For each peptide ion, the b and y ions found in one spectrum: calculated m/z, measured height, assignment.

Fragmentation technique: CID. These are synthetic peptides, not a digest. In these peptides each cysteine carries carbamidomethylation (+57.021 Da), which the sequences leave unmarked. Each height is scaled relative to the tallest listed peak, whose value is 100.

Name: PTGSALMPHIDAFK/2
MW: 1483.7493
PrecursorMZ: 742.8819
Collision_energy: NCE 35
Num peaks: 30
256.129 1 b3
294.181 3 y2
343.161 2 b4
365.218 5 y3
414.198 4 b5
414.224 4 y7^2
479.744 2 y8^2
480.245 7 y4
527.282 14 b6
536.286 3 y9^2
593.329 8 y5
596.295 7 b12^2
615.321 1 y11^2
643.832 8 y12^2
658.323 29 b7
694.356 11 y13^2
730.388 3 y6
755.376 1 b8
827.441 100 y7
892.435 2 b9
958.482 39 y8
1005.519 6 b10
1071.566 23 y9
1120.546 10 b11
1142.603 7 y10
1191.583 4 b12
1229.635 2 y11
1286.656 10 y12
1338.651 4 b13
1387.704 3 y13

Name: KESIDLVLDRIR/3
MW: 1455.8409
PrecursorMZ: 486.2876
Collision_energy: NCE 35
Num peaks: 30
173.092 1 b3^2
175.119 2 y1
222.656 11 y3^2
258.145 1 b2
280.169 1 y4^2
287.148 1 b5^2
288.203 1 y2
336.711 1 y5^2
343.690 1 b6^2
345.177 1 b3
386.245 1 y6^2
393.224 1 b7^2
442.787 48 y7^2
444.304 7 y3
458.261 1 b4
500.301 3 y8^2
507.279 1 b9^2
559.331 1 y4
573.288 7 b5
585.330 1 b10^2
600.359 58 y10^2
641.872 2 b11^2
664.880 100 y11^2
672.415 1 y5
686.372 1 b6
771.484 1 y6
785.440 1 b7
884.568 1 y7
898.524 1 b8
1013.551 2 b9

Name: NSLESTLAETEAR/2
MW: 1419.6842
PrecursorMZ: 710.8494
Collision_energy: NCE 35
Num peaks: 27
202.082 1 b2
246.156 8 y2
315.166 16 b3
375.199 12 y3
395.209 1 y7^2
444.209 17 b4
476.246 35 y4
489.249 1 y9^2
531.241 4 b5
553.770 2 y10^2
605.289 47 y5
610.312 14 y11^2
632.289 8 b6
653.828 3 y12^2
676.326 100 y6
745.373 16 b7
789.410 36 y7
816.410 12 b8
890.458 21 y8
945.452 12 b9
977.490 53 y9
1046.500 7 b10
1106.532 39 y10
1175.543 4 b11
1219.616 8 y11
1246.580 3 b12
1306.649 1 y12

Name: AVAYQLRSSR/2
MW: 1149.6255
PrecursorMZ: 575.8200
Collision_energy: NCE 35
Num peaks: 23
171.113 15 b2
175.119 27 y1
242.150 31 b3
262.151 12 y2
309.688 4 y5^2
349.183 52 y3
373.717 11 y6^2
405.213 15 b4
445.248 18 b8^2
455.249 29 y7^2
490.767 75 y8^2
505.284 15 y4
533.272 32 b5
540.301 35 y9^2
618.368 16 y5
646.356 11 b6
746.427 15 y6
802.457 45 b7
889.489 16 b8
909.490 11 y7
976.521 100 b9
980.527 12 y8
1079.596 1 y9

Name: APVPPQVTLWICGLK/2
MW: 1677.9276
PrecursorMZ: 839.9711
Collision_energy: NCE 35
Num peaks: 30
260.197 1 y2
268.166 1 b3
317.218 1 y3
365.218 1 b4
445.252 1 y7^2
462.271 1 b5
477.249 2 y4
545.310 1 y9^2
590.330 2 b6
590.333 2 y5
609.339 1 y10^2
657.866 5 y11^2
689.398 3 b7
706.392 100 y12^2
776.412 5 y6
790.446 1 b8
804.453 4 y14^2
889.496 1 y7
903.530 1 b9
990.544 4 y8
1089.609 3 b10
1089.613 3 y9
1202.693 2 b11
1217.671 1 y10
1314.724 7 y11
1362.724 1 b12
1411.777 9 y12
1419.745 1 b13
1510.845 1 y13
1532.829 1 b14

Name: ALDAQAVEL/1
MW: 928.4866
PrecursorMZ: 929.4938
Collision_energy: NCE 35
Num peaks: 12
300.155 3 b3
360.213 1 y3
371.193 4 b4
431.250 1 y4
499.251 10 b5
559.309 4 y5
570.288 26 b6
630.346 2 y6
669.357 100 b7
745.373 1 y7
798.399 93 b8
858.457 1 y8

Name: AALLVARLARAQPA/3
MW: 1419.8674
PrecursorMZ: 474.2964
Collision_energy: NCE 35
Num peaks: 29
143.081 2 b2
187.108 19 y2
256.166 9 b3
307.174 1 y6^2
315.166 1 y3
348.232 6 b7^2
363.716 1 y7^2
369.250 9 b4
386.203 1 y4
404.774 2 b8^2
440.292 4 b9^2
441.767 4 y8^2
468.318 1 b5
477.286 1 y9^2
518.343 3 b10^2
526.820 53 y10^2
539.355 1 b6
542.305 2 y5
553.861 4 b11^2
583.362 35 y11^2
613.342 3 y6
617.891 100 b12^2
639.904 58 y12^2
666.417 3 b13^2
675.422 6 y13^2
695.456 1 b7
726.426 4 y7
808.540 1 b8
1106.716 1 b11

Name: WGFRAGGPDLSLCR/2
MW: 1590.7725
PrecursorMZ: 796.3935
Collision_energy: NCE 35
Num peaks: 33
244.108 1 b2
335.150 1 y2
391.176 1 b3
415.209 1 b8^2
430.718 1 y7^2
448.234 2 y3
459.229 1 y8^2
472.722 1 b9^2
523.258 1 y10^2
529.264 1 b10^2
535.266 6 y4
547.278 8 b4
601.309 2 y11^2
618.315 4 b5
629.322 1 b12^2
648.350 100 y5
674.843 3 y12^2
675.336 3 b6
703.354 2 y13^2
732.358 4 b7
829.410 1 b8
860.429 5 y7
917.451 5 y8
944.437 98 b9
974.472 11 y9
1045.510 20 y10
1057.521 6 b10
1144.553 4 b11
1201.611 1 y11
1257.637 6 b12
1348.679 1 y12
1405.700 1 y13
1417.668 4 b13

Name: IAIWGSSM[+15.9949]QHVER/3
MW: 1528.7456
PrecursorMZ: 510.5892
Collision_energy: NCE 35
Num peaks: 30
175.119 1 y1
185.128 9 b2
202.119 1 y3^2
298.213 8 b3
304.162 1 y2
334.677 1 y5^2
403.230 1 y3
408.195 1 y6^2
451.711 3 y7^2
484.292 10 b4
495.227 9 y8^2
523.738 68 y9^2
540.289 1 y4
541.313 2 b5
564.269 1 b10^2
613.803 1 b11^2
616.777 89 y10^2
628.345 1 b6
668.347 1 y5
673.320 100 y11^2
678.324 1 b12^2
708.838 25 y12^2
715.377 1 b7
815.383 1 y6
862.413 1 b8
902.415 1 y7
989.447 1 y8
990.471 1 b9
1046.468 1 y9
1127.530 1 b10

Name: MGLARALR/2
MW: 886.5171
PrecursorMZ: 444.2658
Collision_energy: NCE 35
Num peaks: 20
175.119 76 y1
189.069 28 b2
258.174 4 y4^2
265.149 1 b5^2
288.203 11 y2
293.693 32 y5^2
300.668 2 b6^2
302.153 26 b3
350.235 18 y6^2
357.210 1 b7^2
359.240 38 y3
373.190 4 b4
378.746 34 y7^2
515.341 5 y4
529.292 17 b5
586.378 100 y5
600.329 21 b6
699.462 2 y6
713.413 100 b7
756.484 6 y7

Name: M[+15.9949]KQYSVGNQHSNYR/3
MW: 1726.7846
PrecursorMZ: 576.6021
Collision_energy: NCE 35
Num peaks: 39
169.595 1 y2^2
175.119 2 y1
270.132 1 y4^2
276.138 20 b2
284.133 1 b4^2
327.649 1 b5^2
338.182 5 y2
338.662 14 y5^2
402.691 2 y6^2
404.196 15 b3
405.694 3 b7^2
452.225 10 y3
459.712 10 y7^2
488.223 40 y8^2
526.745 11 b9^2
537.757 29 y9^2
539.257 49 y4
567.260 10 b4
581.273 13 y10^2
595.275 5 b10^2
638.791 2 b11^2
654.292 26 b5
662.805 100 y11^2
676.316 39 y5
726.834 62 y12^2
753.360 9 b6
777.344 4 b13^2
790.882 12 y13^2
804.375 7 y6
810.381 3 b7
918.418 4 y7
924.424 4 b8
975.439 11 y8
1052.483 3 b9
1074.508 2 y9
1161.540 3 y10
1189.542 1 b10
1324.603 1 y11
1452.661 1 y12

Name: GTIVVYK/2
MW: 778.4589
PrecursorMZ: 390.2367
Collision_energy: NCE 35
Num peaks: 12
147.113 3 y1
159.076 24 b2
272.160 7 b3
310.176 12 y2
311.202 26 y5^2
361.726 2 y6^2
371.229 17 b4
409.245 24 y3
470.297 10 b5
508.313 55 y4
621.397 100 y5
633.361 6 b6